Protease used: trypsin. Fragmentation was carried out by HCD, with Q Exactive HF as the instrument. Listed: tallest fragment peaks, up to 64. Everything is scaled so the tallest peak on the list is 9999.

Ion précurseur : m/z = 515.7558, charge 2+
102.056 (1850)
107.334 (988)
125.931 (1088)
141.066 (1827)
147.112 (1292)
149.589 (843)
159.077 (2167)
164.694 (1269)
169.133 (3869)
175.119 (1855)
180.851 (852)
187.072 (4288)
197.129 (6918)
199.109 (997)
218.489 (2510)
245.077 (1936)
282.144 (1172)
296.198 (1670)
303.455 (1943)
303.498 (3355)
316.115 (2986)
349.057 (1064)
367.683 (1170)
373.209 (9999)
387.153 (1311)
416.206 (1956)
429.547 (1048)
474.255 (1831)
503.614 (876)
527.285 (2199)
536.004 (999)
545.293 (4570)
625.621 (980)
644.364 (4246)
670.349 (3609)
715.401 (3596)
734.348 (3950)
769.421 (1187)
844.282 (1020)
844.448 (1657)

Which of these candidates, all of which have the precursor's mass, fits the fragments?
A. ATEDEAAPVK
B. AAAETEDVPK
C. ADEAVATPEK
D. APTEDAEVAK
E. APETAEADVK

C, ADEAVATPEK. How many b and y ions match? 1 for A, 1 for B, 10 for C, 1 for D and 1 for E.

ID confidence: firm, 99%
Peak identities:
* 373.209 = y3
* 545.293 = y5
* 187.072 = b2
* 644.364 = y6
* 715.401 = y7
* 316.115 = b3
* 527.285 = y5-H2O
* 159.077 = a2
* 245.077 = int(DE)
* 102.056 = imm. E
* 474.255 = y4
* 844.448 = y8
* 387.153 = b4
* 147.112 = y1
* 199.109 = int(TP)